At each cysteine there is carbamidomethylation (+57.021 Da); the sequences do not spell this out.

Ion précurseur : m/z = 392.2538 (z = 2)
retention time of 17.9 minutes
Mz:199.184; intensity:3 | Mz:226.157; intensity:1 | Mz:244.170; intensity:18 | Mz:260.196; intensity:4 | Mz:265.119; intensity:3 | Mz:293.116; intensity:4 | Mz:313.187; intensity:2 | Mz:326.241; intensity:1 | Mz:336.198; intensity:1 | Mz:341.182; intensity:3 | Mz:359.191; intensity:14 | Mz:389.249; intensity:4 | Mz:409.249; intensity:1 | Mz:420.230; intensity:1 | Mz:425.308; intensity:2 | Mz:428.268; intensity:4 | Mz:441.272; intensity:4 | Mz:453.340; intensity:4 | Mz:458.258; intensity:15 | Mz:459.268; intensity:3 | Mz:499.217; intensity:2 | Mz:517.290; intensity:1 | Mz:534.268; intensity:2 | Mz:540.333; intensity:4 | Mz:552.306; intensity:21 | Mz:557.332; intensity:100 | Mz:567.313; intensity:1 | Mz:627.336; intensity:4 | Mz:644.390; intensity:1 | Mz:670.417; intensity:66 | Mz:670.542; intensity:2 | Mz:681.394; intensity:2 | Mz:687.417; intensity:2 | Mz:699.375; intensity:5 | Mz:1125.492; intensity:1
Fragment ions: 244.170 is y2 +PK | 359.191 is y3 +D | 458.258 is y4 +V | 557.332 is y5 +V | 670.417 is y6 +L | 326.241 is b3 +LLV | 425.308 is b4 +V | 540.333 is b5 +D | 341.182 is y3-H2O | 199.184 is a2
Peptide call: LLVVDPK
Estimated probability: 99%
Mass error: +3.6 ppm
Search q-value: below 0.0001
Protein: CAMK/CAMK1 protein kinase (AM587_10013015, W2J829)
Location: 258-264

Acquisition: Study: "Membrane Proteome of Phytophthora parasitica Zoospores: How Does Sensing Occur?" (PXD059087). Sample from Phytophthora nicotianae. Experimental condition: material: zoospore flagella membrane fraction; time: zoospore stage; medium: V8 liquid medium, then 2% water agar for 7 days, zoospores released in water; extract: membrane-enriched (Mem-PER), SDS-PAGE gel band in-gel tryptic digest. Digestion was done with trypsin. The instrument in this experiment was timsTOF Pro.